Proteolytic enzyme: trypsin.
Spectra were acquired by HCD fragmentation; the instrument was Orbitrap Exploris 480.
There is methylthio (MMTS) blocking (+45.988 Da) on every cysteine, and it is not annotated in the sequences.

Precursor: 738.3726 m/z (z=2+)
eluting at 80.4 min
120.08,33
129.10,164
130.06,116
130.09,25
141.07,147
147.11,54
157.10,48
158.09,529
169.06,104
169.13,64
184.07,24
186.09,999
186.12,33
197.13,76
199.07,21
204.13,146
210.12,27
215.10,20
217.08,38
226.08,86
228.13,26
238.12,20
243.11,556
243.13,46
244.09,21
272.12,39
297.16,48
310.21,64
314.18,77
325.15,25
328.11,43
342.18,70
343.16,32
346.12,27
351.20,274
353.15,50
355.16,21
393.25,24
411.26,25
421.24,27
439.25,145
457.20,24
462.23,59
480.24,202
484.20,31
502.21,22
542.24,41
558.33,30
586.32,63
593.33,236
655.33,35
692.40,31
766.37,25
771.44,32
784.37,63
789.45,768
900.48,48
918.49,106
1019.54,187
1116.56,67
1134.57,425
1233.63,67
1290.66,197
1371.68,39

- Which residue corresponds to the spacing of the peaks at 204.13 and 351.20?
  Observed 147.07, residue mass 147.07, matched to phenylalanine (F).

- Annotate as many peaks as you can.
    147.11 y1 +K
  204.13 y2 +G
  351.20 y3 +F
  480.24 y4 +E
  593.33 y5 +L
  692.40 y6 +V
  789.45 y7 +P
  918.49 y8 +E
  1019.54 y9 +T
  1134.57 y10 +D
  1233.63 y11 +V
  1290.66 y12 +G
  186.09 b2 +NA
  243.11 b3 +G
  342.18 b4 +V
  457.20 b5 +D
  129.10 y1-H2O
  130.09 y1-NH3
  186.12 y2-H2O
  462.23 y4-H2O
  771.44 y7-H2O
  900.48 y8-H2O
  1116.56 y10-H2O
  169.06 b2-NH3
  226.08 b3-NH3
  325.15 b4-NH3
  158.09 a2
  314.18 a4
  157.10 int. GV
  169.13 int. PV-CO
  197.13 int. PV
  199.07 int. DT-H2O
  215.10 int. VD
  217.08 int. DT
  228.13 int. AGV
  243.13 int. LE
  272.12 int. GVD
  310.21 int. PVL
  328.11 int. DTE-H2O
  343.16 int. AGVD
  346.12 int. DTE
  439.25 int. EPVL
  586.32 int. PVLEF
  120.08 immonium F

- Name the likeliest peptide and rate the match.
  NAGVDTEPVLEFGK
Match confidence: 0.99
Not ruled out: none in contention

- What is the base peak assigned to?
  The ion b2 accounts for m/z 186.09: the first 2 residues (NA), charge 1+.

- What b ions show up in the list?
  b2, b3, b4 and b5.